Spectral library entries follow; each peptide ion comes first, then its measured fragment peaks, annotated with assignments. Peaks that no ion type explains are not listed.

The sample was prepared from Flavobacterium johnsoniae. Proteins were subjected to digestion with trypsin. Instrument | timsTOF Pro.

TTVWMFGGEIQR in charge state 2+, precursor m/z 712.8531
284.161	390	b3-H2O
286.152	212	y2-NH3
460.257	140	a4
469.232	86	y8^2+
488.254	205	b4
545.300	77	y4
553.265	110	y9-H2O^2+
553.756	99	y9-NH3^2+
562.274	96	y9^2+
601.279	274	b5-H2O
602.325	86	y5
619.286	159	b5
659.343	537	y6
703.849	128	parent-H2O^2+
806.411	999	y7
937.457	999	y8
1123.528	429	y9
1222.617	135	y10
Probability: 0.99